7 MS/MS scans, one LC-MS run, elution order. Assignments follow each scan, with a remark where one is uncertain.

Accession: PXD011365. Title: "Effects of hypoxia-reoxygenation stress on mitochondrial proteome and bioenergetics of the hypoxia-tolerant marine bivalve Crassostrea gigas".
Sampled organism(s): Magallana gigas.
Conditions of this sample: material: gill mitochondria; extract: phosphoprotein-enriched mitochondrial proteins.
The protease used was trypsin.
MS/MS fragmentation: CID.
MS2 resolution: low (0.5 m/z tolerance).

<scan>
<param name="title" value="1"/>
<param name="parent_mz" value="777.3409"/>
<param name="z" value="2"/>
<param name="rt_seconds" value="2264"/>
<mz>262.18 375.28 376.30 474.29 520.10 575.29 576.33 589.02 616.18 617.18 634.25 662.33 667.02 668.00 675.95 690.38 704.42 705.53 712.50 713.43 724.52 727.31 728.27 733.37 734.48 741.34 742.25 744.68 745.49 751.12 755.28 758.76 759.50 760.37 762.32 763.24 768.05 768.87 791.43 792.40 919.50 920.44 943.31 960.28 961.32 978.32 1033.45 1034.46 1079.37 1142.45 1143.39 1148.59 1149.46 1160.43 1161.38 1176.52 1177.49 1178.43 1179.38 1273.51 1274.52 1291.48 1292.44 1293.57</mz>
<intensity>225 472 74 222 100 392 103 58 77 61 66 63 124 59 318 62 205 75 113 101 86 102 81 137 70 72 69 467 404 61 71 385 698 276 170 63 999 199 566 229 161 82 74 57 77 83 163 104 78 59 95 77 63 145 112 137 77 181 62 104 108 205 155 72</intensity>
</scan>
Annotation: 262.18 is y2 +SR | 375.28 is y3 +I | 474.29 is y4 +V | 575.29 is y5 +T | 704.42 is y6 +E | 791.43 is y7 +S | 919.50 is y8 +Q | 1033.45 is y9 +N | 1148.59 is y10 +D | 675.95 is y12++ +SD | 733.37 is y13++ +D | 520.10 is b5 | 634.25 is b6 +N | 762.32 is b7 +Q | 978.32 is b9 +SE | 1079.37 is b10 +T | 1178.43 is b11 +V | 1291.48 is b12 +I | 667.02 is y12-H2O++ | 724.52 is y13-H2O++ | 616.18 is b6-H2O | 960.28 is b9-H2O | 961.32 is b9-NH3 | 1160.43 is b11-H2O | 1273.51 is b12-H2O | 1274.52 is b12-NH3 | 768.05 is prec-H2O++ | 376.30 is y3 13C | 576.33 is y5 13C | 705.53 is y6 13C | 763.24 is b7 13C | 792.40 is y7 13C | 920.44 is y8 13C | 1034.46 is y9 13C | 1149.46 is y10 13C | 1179.38 is b11 13C | 1292.44 is b12 13C
Leading candidate: SDSDDNQSETVISR isolated at M+1
Reliability: very strong, 99%

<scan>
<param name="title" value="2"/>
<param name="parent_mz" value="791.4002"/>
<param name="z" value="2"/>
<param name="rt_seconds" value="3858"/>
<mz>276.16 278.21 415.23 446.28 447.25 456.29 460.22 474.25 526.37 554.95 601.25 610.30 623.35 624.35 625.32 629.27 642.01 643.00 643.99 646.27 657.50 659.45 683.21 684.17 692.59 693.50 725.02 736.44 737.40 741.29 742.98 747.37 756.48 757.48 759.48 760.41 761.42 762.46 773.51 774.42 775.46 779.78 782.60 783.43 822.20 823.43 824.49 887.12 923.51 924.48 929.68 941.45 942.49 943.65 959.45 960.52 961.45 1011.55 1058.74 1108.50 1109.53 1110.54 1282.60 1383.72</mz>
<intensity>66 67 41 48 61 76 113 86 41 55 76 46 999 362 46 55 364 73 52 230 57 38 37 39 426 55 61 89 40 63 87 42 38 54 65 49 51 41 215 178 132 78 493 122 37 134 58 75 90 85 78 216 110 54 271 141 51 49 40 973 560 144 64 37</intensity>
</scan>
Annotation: 276.16 is y2 +TR | 526.37 is y4 +SY | 623.35 is y5 +P | 736.44 is y6 +I | 823.43 is y7 +S | 924.48 is y8 +T | 1011.55 is y9 +S | 1108.50 is y10 +P | 554.95 is y10++ | 1282.60 is y11 +C[Propionamide] | 642.01 is y11++ | 1383.72 is y12 +T | 692.59 is y12++ | 474.25 is b4 | 759.48 is b7 +PST | 959.45 is b9 +SI | 456.29 is b4-H2O | 741.29 is b7-H2O | 941.45 is b9-H2O | 446.28 is a4 | 782.60 is prec-H2O++ | 624.35 is y5 13C | 737.40 is y6 13C | 824.49 is y7 13C | 942.49 is b9-H2O 13C | 960.52 is b9 13C | 1109.53 is y10 13C
Leading candidate: VVTC[Propionamide]PSTSIPSYTR
Reliability: strong, 90%

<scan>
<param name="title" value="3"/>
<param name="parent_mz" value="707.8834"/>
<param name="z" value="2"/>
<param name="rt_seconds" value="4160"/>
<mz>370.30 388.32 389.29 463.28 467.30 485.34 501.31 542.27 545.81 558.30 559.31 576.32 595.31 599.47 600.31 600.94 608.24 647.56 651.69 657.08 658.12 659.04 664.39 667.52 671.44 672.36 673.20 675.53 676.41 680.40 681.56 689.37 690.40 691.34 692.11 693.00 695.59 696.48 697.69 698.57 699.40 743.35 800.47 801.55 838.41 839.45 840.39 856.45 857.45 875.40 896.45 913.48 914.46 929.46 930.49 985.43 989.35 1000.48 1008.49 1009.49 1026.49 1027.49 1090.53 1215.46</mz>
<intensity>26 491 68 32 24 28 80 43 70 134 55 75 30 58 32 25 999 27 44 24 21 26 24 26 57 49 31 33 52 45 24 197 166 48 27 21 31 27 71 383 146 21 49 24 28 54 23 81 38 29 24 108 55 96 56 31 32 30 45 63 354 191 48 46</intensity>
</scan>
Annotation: 388.32 is y4 | 501.31 is y5 +I | 558.30 is y6 +G | 671.44 is y7 +I | 800.47 is y8 +E | 929.46 is y9 +E | 1000.48 is y10 +A | 608.24 is y12++ +NT | 485.34 is b5 | 743.35 is b7 +EE | 856.45 is b8 +I | 913.48 is b9 +G | 1026.49 is b10 +I | 370.30 is y4-H2O | 467.30 is b5-H2O | 838.41 is b8-H2O | 839.45 is b8-NH3 | 896.45 is b9-NH3 | 1008.49 is b10-H2O | 1009.49 is b10-NH3 | 698.57 is prec-H2O++ | 389.29 is y4 13C | 559.31 is y6 13C | 801.55 is y8 13C | 840.39 is b8-NH3 13C | 857.45 is b8 13C | 914.46 is b9 13C | 930.49 is y9 13C | 1027.49 is b10 13C
Leading candidate: VVNTAEEIGIPGSK isolated at M+1
Reliability: very strong, 99%

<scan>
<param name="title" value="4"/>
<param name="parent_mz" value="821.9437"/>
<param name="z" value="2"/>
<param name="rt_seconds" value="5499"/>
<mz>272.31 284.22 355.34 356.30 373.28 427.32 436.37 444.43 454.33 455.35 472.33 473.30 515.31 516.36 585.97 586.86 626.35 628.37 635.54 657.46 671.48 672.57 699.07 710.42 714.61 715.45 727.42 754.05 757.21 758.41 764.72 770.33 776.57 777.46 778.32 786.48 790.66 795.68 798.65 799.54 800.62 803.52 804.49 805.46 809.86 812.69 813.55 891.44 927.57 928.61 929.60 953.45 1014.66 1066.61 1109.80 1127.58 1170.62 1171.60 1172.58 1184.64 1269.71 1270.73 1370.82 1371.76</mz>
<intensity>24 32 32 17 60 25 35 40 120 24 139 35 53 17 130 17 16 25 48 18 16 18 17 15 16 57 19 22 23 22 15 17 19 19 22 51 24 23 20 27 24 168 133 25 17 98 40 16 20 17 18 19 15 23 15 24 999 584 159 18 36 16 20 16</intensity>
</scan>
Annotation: 272.31 is y2 +PR | 515.31 is y5 +GGE | 628.37 is y6 +L | 715.45 is y7 +S | 1170.62 is y12 | 585.97 is y12++ | 1269.71 is y13 +V | 635.54 is y13++ | 373.28 is b4 | 472.33 is b5 +V | 927.57 is b10 | 1127.58 is b12 +SL | 1370.82 is b15 +GGE | 284.22 is b3-H2O | 355.34 is b4-H2O | 454.33 is b5-H2O | 444.43 is a5 | 786.48 is a9 | 812.69 is prec-H2O++ | 455.35 is b5-H2O 13C | 473.30 is b5 13C | 516.36 is y5 13C | 1171.60 is y12 13C | 1270.73 is y13 13C | 1371.76 is b15 13C
Leading candidate: TSLAVPGSTLSLGGEPR isolated at M+1
Reliability: very strong, 99%

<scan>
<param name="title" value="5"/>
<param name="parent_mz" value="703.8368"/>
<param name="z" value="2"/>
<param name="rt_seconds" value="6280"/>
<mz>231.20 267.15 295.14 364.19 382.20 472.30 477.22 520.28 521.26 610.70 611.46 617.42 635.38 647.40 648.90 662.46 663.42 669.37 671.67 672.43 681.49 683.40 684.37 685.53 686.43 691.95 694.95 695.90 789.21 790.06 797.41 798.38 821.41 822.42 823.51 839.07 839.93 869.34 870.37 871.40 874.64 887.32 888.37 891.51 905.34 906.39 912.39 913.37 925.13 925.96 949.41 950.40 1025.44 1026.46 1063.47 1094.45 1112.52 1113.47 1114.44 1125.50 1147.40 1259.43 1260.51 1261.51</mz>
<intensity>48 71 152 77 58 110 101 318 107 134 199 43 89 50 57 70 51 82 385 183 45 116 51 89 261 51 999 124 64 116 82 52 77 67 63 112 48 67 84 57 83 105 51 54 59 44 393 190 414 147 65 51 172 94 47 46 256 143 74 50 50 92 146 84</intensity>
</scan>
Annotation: 520.28 is y4 | 683.40 is y5 +Y | 797.41 is y6 +N | 912.39 is y7 +N[Deamidated] | 1025.44 is y8 +L | 1112.52 is y9 +S | 295.14 is b2 +M[Oxidation]F | 382.20 is b3 +S | 887.32 is b7 | 1147.40 is b9 +PY | 1260.51 is b10 +I | 1094.45 is y9-H2O | 364.19 is b3-H2O | 477.22 is b4-H2O | 869.34 is b7-H2O | 870.37 is b7-NH3 | 267.15 is a2 | 694.95 is prec-H2O++ | 521.26 is y4 13C | 684.37 is y5 13C | 798.38 is y6 13C | 871.40 is b7-NH3 13C | 888.37 is b7 13C | 913.37 is y7 13C | 1026.46 is y8 13C | 1113.47 is y9 13C | 1261.51 is b10 13C
Leading candidate: M[Oxidation]FSLN[Deamidated]NYPYIK
Reliability: moderate, 75%
Close rivals: M[Oxidation]FSLNN[Deamidated]YPYIK [very weak, 20%]

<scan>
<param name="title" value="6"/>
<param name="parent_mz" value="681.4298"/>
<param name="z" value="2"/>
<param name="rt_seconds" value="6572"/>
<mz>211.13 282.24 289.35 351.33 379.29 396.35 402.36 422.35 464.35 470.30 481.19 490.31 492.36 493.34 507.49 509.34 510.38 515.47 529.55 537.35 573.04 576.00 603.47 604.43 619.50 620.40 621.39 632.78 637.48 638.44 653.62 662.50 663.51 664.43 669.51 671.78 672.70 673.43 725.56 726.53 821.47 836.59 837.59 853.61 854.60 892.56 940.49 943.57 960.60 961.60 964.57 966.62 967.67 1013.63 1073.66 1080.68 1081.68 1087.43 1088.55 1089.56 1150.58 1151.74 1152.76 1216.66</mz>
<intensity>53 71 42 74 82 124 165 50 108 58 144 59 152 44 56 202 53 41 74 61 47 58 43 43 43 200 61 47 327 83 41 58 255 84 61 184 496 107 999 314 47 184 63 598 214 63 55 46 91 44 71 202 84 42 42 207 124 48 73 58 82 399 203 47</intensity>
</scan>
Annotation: 289.35 is y3 +AAK | 402.36 is y4 +L | 515.47 is y5 +I | 725.56 is y7 +PL | 853.61 is y8 +Q | 966.62 is y9 +L | 1080.68 is y10 +N | 1151.74 is y11 +A | 211.13 is b2 +PL | 282.24 is b3 +A | 396.35 is b4 +N | 509.34 is b5 +L | 637.48 is b6 +Q | 960.60 is b9 +PLI | 1073.66 is b10 +L | 836.59 is y8-NH3 | 379.29 is b4-NH3 | 492.36 is b5-NH3 | 619.50 is b6-H2O | 620.40 is b6-NH3 | 943.57 is b9-NH3 | 672.70 is prec-H2O++ | 493.34 is b5-NH3 13C | 510.38 is b5 13C | 621.39 is b6-NH3 13C | 638.44 is b6 13C | 726.53 is y7 13C | 837.59 is y8-NH3 13C | 854.60 is y8 13C | 961.60 is b9 13C | 967.67 is y9 13C | 1081.68 is y10 13C | 1152.76 is y11 13C
Leading candidate: PLANLQPLILAAK
Reliability: very strong, 99%

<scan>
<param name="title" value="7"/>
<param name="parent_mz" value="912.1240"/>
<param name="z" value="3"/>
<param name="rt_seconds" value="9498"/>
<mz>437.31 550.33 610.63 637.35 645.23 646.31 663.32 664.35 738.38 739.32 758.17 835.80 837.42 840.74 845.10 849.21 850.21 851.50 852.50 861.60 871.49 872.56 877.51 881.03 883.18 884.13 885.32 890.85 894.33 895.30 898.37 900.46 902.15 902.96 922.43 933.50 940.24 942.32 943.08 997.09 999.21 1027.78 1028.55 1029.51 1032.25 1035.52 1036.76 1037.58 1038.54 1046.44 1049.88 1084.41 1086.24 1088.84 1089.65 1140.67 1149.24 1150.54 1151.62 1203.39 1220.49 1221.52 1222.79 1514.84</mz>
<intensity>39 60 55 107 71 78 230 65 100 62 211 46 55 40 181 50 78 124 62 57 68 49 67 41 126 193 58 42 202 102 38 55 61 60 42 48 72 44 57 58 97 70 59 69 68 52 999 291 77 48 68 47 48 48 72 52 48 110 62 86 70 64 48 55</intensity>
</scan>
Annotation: 437.31 is y3 +FDR | 550.33 is y4 +L | 637.35 is y5 +S | 738.38 is y6 +T | 851.50 is y7 +L | 1037.58 is y8 +W | 1150.54 is y9 +L | 1514.84 is y13 | 758.17 is y13++ | 845.10 is y14++ +C[Propionamide] | 902.15 is y15++ +N | 1036.76 is y18++ +PTA | 1086.24 is y19++ +V | 663.32 is b6 | 1046.44 is b10 | 1220.49 is b11 +C[Propionamide] | 999.21 is b18++ | 646.31 is b6-NH3 | 1029.51 is b10-NH3 | 933.50 is b17-H2O++ | 664.35 is b6 13C | 739.32 is y6 13C | 852.50 is y7 13C | 1038.54 is y8 13C | 1151.62 is y9 13C | 1221.52 is b11 13C
Leading candidate: TQGYNVPTANC[Propionamide]PGPILWLTSLFDR
Reliability: strong, 90%